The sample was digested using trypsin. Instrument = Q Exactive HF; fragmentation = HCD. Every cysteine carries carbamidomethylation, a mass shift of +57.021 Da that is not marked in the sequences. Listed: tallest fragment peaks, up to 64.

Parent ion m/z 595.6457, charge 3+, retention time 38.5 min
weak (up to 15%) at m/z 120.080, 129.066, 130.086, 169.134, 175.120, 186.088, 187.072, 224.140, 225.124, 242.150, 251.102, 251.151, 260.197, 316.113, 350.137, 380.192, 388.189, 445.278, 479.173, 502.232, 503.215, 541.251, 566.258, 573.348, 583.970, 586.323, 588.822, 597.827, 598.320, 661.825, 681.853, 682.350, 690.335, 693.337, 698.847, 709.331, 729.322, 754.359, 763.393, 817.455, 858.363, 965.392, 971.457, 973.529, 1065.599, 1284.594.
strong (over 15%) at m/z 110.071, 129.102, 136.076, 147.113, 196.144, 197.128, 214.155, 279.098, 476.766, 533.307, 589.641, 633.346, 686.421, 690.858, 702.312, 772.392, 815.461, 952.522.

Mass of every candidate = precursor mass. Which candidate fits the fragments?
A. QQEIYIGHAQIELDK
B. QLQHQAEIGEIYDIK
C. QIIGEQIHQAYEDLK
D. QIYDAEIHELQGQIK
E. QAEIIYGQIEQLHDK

QIYDAEIHELQGQIK, labeled D. b and y ions matched in the spectrum: 1 for A, 4 for B, 4 for C, 14 for D and 1 for E.

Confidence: 0.99
Assigned peaks: 136.076 immonium Y, 772.392 y13++, 589.641 parent-H2O+++, 690.858 y12++, 214.155 a2, 633.346 y11++, 815.461 y7, 476.766 y8++, 952.522 y8, 110.071 immonium H, 147.113 y1, 686.421 y6, 702.312 b6-H2O, 279.098 internal YD, 533.307 y9++, 129.102 y1-H2O, 541.251 b9-H2O++, 130.086 y1-NH3, 445.278 y4, 597.827 y10++, 754.359 b13-H2O++, 224.140 b2-H2O, 242.150 b2, 260.197 y2, 316.113 internal DAE, 1065.599 y9, 763.393 y13-H2O++, 251.102 internal YD-CO, 682.350 y12-NH3++, 690.335 b12-H2O++, 661.825 b11-H2O++, 502.232 b4-H2O, 350.137 internal YDA, 588.822 y10-H2O++, 681.853 y12-H2O++, 187.072 internal DA, 503.215 b4-NH3, 388.189 b3-NH3, 251.151 internal IH, 186.088 internal QG, 225.124 b2-NH3, 380.192 internal EIH